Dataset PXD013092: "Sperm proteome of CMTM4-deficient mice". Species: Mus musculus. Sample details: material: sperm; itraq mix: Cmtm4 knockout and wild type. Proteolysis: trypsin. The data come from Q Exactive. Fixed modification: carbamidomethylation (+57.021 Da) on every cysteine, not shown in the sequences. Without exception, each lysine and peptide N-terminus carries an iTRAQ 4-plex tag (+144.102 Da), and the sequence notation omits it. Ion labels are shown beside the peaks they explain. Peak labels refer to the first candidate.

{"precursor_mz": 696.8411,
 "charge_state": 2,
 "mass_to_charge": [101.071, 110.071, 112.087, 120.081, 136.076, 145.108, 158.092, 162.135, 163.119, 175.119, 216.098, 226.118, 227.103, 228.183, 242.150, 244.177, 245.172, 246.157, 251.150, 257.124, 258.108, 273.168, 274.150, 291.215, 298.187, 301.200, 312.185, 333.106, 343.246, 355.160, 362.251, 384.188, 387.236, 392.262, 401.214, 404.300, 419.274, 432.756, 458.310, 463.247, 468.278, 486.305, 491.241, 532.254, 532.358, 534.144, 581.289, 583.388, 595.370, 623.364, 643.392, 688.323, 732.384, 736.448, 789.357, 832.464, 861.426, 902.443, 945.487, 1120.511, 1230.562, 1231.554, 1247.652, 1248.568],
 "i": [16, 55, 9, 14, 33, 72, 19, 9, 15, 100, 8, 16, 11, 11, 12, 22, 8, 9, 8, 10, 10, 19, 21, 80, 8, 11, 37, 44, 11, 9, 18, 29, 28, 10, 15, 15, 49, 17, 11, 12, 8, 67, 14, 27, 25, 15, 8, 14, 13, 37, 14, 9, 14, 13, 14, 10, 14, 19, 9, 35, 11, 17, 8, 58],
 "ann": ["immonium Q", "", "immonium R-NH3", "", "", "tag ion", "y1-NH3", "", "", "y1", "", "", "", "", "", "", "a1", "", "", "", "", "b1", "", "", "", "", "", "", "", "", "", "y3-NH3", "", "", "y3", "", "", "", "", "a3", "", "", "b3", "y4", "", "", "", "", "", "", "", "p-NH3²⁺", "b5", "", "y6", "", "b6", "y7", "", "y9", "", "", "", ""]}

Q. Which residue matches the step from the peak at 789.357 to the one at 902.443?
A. The step is 113.086; leucine or isoleucine (L/I) has residue mass 113.084 and matches it.

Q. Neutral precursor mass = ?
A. In daltons, 1391.668, from (m/z − 1.00728) × 2.

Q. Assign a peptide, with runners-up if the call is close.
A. {"QSMLQEMPER": 0.99}

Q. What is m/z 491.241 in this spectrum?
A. Assignment for m/z 491.241: b3, i.e. the first 3 residues (QSM), charge 1+.

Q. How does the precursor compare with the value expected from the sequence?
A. Compared with the calculated m/z (696.8402), the error amounts to +1.2 ppm.